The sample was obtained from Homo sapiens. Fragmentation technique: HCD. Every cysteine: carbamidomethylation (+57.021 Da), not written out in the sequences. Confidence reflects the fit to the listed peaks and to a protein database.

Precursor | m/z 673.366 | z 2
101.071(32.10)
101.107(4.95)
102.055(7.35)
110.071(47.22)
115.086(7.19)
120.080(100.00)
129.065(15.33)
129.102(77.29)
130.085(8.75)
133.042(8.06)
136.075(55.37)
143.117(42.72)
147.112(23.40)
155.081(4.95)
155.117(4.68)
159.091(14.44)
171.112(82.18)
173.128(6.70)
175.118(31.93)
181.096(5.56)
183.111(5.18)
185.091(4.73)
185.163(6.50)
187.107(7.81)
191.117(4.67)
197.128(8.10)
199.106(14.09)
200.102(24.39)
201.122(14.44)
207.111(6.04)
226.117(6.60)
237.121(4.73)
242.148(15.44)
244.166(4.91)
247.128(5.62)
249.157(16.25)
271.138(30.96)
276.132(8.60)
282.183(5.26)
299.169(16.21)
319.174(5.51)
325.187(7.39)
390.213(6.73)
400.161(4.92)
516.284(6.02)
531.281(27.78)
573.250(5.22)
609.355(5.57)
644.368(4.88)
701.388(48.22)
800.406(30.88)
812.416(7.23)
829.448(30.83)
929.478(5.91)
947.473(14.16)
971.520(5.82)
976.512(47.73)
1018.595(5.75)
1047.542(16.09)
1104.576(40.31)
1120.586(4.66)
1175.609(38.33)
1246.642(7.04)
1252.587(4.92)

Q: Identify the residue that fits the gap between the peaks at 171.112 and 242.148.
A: The gap equals 71.036 and corresponds to alanine (A), which has a residue mass of 71.037.

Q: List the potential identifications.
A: VAAGAFQGLRQLD (0.99)

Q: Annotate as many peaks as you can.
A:
101.071: immonium Q
120.080: immonium F
129.065: int(AG)
143.117: a2
171.112: b2
200.102: int(AAG)
242.148: b3
247.128: y2
271.138: int(AAGA)
276.132: int(FQ)
299.169: b4
531.281: y4
644.368: y5
701.388: y6
812.416: y7-NH3
829.448: y7
976.512: y8
1047.542: y9
1104.576: y10
1175.609: y11
1246.642: y12

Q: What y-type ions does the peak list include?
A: y2, y4, y5, y6, y7, y8, y9, y10, y11 and y12.